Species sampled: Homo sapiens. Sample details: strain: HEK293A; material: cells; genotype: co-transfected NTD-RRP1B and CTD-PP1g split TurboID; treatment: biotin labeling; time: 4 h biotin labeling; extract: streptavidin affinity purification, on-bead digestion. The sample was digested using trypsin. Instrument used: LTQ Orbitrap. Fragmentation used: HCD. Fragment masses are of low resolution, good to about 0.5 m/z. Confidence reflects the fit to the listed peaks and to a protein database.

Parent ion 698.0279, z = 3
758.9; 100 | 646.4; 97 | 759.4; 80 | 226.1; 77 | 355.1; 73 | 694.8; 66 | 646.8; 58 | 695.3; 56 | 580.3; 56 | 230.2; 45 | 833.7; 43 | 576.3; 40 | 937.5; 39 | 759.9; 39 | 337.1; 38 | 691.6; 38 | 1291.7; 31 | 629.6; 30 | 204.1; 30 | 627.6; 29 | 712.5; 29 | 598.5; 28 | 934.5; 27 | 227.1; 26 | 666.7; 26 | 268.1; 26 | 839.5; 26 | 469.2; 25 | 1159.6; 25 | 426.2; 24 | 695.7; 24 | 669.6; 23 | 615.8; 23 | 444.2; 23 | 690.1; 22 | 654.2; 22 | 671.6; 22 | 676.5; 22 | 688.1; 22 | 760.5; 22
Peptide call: TKKPKEPQPEQPQPSTSAN
How sure: probable
Modifications: none
Formula: C89H146N26O32
Calculated monoisotopic mass: 2091.0596 Da
Mass error: +1.1 ppm
Intensity explained: 34%
Bonds covered: 8 of 18
Protein: ATP-dependent RNA helicase DDX24 (DDX24, Q9GZR7)
Measured neutral mass: 2091.062 Da
Labelled peaks: 204.1 y2 +AN, 576.3 y6, 230.2 b2 +TK, 712.5 b6, 937.5 b8 +PQ, 469.2 b8++, 1291.7 b11 +PEQ, 646.4 b11++, 694.8 b12++ +P, 758.9 b13++ +Q, 654.2 b18+++